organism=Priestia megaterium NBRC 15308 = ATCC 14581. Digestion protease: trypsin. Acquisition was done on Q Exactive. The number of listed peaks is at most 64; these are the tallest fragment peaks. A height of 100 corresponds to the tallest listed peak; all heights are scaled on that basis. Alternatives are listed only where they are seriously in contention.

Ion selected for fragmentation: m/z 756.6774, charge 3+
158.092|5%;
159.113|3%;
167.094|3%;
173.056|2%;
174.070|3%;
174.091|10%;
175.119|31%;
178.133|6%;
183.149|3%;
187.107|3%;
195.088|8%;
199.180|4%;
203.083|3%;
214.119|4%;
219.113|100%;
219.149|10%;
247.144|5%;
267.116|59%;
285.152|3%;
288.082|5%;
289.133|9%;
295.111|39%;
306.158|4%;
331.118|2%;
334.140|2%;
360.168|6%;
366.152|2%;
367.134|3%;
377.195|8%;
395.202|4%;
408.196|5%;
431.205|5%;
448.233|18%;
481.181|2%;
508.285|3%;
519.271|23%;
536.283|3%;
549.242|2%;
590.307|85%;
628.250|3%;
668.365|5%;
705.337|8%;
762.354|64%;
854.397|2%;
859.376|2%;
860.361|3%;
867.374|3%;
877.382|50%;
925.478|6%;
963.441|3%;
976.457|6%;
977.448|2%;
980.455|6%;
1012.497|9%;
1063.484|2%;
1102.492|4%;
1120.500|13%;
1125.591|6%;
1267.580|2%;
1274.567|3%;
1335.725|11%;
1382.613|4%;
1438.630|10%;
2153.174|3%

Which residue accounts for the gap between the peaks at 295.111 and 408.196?
Subtraction gives 113.085, which matches the residue mass of leucine or isoleucine (L/I) (113.084).

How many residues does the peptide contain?
Number of residues: 22.

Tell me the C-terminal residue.
Arginine, written R.

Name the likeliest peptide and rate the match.
YMLIDGHGNFGSVDGDAAAAMR
Match probability: 99%

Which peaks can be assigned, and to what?
158.092 = y1-17; 159.113 = internal SV-28; 167.094 = internal GH-28; 173.056 = internal DG; 175.119 = y1; 187.107 = internal SV; 195.088 = internal GH; 203.083 = internal AM; 214.119 = internal AAA; 267.116 = a2; 288.082 = internal DGD; 289.133 = y2-17; 295.111 = b2; 306.158 = y2; 360.168 = y3-17; 366.152 = internal GHGN; 367.134 = internal DGHG; 377.195 = y3; 408.196 = b3; 431.205 = y4-17; 448.233 = y4; 519.271 = y5; 590.307 = y6; 705.337 = y7; 762.354 = y8; 859.376 = y9-18; 860.361 = y9-17; 877.382 = y9; 976.457 = y10; 1063.484 = y11; 1102.492 = y12-18; 1120.500 = y12; 1267.580 = y13; 1274.567 = b12-18; 1438.630 = y15

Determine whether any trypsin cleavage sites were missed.
Count: 0.

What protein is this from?
DNA gyrase subunit A (gyrA, A0A0B6ALX9), residues 101 to 122.